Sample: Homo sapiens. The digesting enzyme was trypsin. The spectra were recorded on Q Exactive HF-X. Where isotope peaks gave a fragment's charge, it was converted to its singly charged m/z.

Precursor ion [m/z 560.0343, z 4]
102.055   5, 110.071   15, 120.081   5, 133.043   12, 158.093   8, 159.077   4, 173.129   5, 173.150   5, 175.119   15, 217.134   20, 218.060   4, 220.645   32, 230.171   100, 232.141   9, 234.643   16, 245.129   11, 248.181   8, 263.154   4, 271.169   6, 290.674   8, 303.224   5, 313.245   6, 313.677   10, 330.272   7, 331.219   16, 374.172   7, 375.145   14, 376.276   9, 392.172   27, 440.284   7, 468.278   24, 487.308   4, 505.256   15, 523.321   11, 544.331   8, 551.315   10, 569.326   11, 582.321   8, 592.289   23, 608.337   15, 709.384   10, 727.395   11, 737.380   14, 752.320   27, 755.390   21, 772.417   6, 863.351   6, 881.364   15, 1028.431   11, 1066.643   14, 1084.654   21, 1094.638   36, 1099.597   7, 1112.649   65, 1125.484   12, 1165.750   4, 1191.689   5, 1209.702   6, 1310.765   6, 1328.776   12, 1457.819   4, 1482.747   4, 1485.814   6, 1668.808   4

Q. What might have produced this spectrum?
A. {"[+229.1629]-THTGEK[+229.1629]PFEC[+57.0215]SIC[+57.0215]GR": "confident, 99%"}

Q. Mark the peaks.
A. immonium E at 102.055, immonium H at 110.071, immonium F at 120.081, immonium C(cam) at 133.043, y1-NH3 at 158.093, int(TG) at 159.077, y1 at 175.119, int(PF-CO) at 217.134, int(C[+57.0215]G) at 218.060, cleaved tag at 230.171, y2 at 232.141, b2^2 at 234.643, int(PF) at 245.129, a1 at 303.224, b4^2 at 313.677, b1 at 331.219, int(PFE) at 374.172, y3-NH3 at 375.145, y3 at 392.172, a2 at 440.284, b2 at 468.278, int(EK[+229.1629]) at 487.308, y4 at 505.256, int(GEK[+229.1629]) at 544.331, b3-H2O at 551.315, b3 at 569.326, y5 at 592.289, b4-H2O at 608.337, a5 at 727.395, b5-H2O at 737.380, y6 at 752.320, b5 at 755.390, y7-H2O at 863.351, y7 at 881.364, y8 at 1028.431, a6 at 1084.654, b6-H2O at 1094.638, b6 at 1112.649, y9 at 1125.484, b7-H2O at 1191.689, b7 at 1209.702, a9 at 1457.819, y10 at 1482.747, b9 at 1485.814, y12 at 1668.808

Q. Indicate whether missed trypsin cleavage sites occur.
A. No missed cleavages.

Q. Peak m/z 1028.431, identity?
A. The peak at m/z 1028.431 is y8: the last 8 residues (FECSICGR), charge 1+.